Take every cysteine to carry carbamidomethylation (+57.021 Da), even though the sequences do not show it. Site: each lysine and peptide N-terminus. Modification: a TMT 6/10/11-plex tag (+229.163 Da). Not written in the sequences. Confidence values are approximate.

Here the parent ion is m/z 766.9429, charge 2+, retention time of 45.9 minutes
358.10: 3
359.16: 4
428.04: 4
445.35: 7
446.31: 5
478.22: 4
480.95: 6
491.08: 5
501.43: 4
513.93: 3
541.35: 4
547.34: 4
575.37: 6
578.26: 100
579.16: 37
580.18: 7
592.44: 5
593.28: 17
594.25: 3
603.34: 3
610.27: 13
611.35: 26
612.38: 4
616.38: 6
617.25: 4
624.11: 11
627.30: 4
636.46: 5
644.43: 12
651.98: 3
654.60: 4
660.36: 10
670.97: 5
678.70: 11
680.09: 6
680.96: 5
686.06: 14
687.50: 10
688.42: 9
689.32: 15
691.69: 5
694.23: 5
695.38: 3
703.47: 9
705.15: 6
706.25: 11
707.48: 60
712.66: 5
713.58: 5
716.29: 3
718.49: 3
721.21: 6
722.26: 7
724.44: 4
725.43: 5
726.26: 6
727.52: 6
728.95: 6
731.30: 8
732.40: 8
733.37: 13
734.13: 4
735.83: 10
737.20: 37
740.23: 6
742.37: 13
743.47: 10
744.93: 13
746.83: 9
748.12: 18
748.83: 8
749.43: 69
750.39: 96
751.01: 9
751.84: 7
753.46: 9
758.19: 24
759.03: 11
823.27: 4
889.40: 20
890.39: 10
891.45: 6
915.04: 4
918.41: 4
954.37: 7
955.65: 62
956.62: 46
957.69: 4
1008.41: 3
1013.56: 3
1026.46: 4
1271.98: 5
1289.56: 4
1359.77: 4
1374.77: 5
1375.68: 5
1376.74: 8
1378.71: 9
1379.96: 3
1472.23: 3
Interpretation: GKPVDSQTSR (90%)
Mods: only the fixed ones
Chemical formula: C59[13C]8H115N17[15N]2O21
Monoisotopic mass: 1531.8724 Da
Precursor error: -0.8 ppm
Bonds covered: 3 of 9
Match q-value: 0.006
Observed mass: 1531.871 Da
Residues the ladder does not order: P3-D5, S6-R10
Explained peaks:
578.26: y_5
889.40: y_8
624.11: y_9++
644.43: b_2
955.65: b_5
724.44: b_3-NH3
616.38: a_2
758.19: precursor-H2O++
579.16: y_5 isotope
890.39: y_8 isotope
956.62: b_5 isotope

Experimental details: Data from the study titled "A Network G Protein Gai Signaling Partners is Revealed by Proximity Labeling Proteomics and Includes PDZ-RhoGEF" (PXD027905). Species: Homo sapiens. The proteins had been digested by trypsin. How were the spectra acquired? On Orbitrap Fusion, using CID. Low-resolution MS/MS; allow 0.5 m/z on fragment masses.